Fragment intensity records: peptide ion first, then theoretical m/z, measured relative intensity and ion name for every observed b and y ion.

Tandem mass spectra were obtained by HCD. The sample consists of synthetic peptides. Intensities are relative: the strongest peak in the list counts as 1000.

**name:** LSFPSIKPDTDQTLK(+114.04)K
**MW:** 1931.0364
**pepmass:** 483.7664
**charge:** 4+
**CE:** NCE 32
| Mass | Rel. Int. | assignment |
| :-: | :-: | :-: |
| 147.113 | 360 | y1 |
| 201.123 | 720 | b2 |
| 302.195 | 50 | y4++ |
| 389.251 | 980 | y2 |
| 445.245 | 40 | b4 |
| 474.261 | 50 | y7++ |
| 502.335 | 760 | y3 |
| 528.958 | 880 | y13+++ |
| 577.981 | 40 | y14+++ |
| 603.382 | 920 | y4 |
| 644.349 | 400 | y10++ |
| 645.361 | 70 | b6 |
| 700.891 | 90 | y11++ |
| 731.441 | 260 | y5 |
| 744.407 | 610 | y12++ |
| 792.933 | 1000 | y13++ |
| 846.468 | 100 | y6 |
| 947.516 | 130 | y7 |
| 1062.543 | 80 | y8 |
| 1159.595 | 880 | y9 |
| 1287.690 | 60 | y10 |

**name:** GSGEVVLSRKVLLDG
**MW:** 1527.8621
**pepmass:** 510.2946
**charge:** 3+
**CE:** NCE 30
| Mass | Rel. Int. | assignment |
| :-: | :-: | :-: |
| 145.061 | 320 | b2 |
| 191.066 | 130 | y2 |
| 304.150 | 60 | y3 |
| 331.125 | 30 | b4 |
| 417.234 | 40 | y4 |
| 444.269 | 50 | y8++ |
| 500.811 | 130 | y9++ |
| 550.345 | 300 | y10++ |
| 599.880 | 610 | y11++ |
| 664.401 | 250 | y12++ |
| 692.912 | 1000 | y13++ |
| 727.422 | 30 | b14++ |
| 887.531 | 70 | y8 |
| 1000.615 | 60 | y9 |

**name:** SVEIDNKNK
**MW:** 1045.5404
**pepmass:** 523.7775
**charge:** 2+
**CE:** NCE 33
| Mass | Rel. Int. | assignment |
| :-: | :-: | :-: |
| 147.113 | 380 | y1 |
| 187.108 | 860 | b2 |
| 252.150 | 20 | y4++ |
| 261.156 | 200 | y2 |
| 309.664 | 20 | y5++ |
| 316.150 | 320 | b3 |
| 366.206 | 50 | y6++ |
| 389.251 | 150 | y3 |
| 430.727 | 220 | y7++ |
| 480.261 | 90 | y8++ |
| 503.294 | 330 | y4 |
| 544.261 | 10 | b5 |
| 618.321 | 570 | y5 |
| 731.405 | 530 | y6 |
| 860.447 | 1000 | y7 |
| 900.442 | 20 | b8 |
| 959.516 | 10 | y8 |

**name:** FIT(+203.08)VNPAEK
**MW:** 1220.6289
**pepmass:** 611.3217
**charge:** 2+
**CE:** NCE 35
| Mass | Rel. Int. | assignment |
| :-: | :-: | :-: |
| 147.113 | 10 | y1 |
| 261.160 | 150 | b2 |
| 276.155 | 80 | y2 |
| 347.193 | 50 | y3 |
| 444.245 | 1000 | y4 |
| 558.288 | 390 | y5 |
| 657.357 | 110 | y6 |

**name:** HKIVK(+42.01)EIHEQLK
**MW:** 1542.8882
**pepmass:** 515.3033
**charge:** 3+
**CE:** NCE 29
| Mass | Rel. Int. | assignment |
| :-: | :-: | :-: |
| 147.113 | 470 | y1 |
| 260.197 | 130 | y2 |
| 266.161 | 410 | b2 |
| 324.713 | 120 | b5++ |
| 327.682 | 300 | y5++ |
| 379.245 | 100 | b3 |
| 384.224 | 250 | y6++ |
| 388.255 | 90 | y3 |
| 389.235 | 170 | b6++ |
| 445.777 | 90 | b7++ |
| 448.745 | 20 | y7++ |
| 478.314 | 80 | b4 |
| 514.306 | 210 | b8++ |
| 517.298 | 310 | y4 |
| 533.798 | 290 | y8++ |
| 578.827 | 310 | b9++ |
| 583.332 | 300 | y9++ |
| 639.874 | 1000 | y10++ |
| 642.857 | 650 | b10++ |
| 648.419 | 30 | b5 |
| 654.357 | 570 | y5 |
| 699.399 | 360 | b11++ |
| 703.922 | 840 | y11++ |
| 767.441 | 200 | y6 |
| 777.462 | 220 | b6 |
| 890.546 | 150 | b7 |
| 896.484 | 250 | y7 |
| 1066.589 | 140 | y8 |
| 1165.658 | 30 | y9 |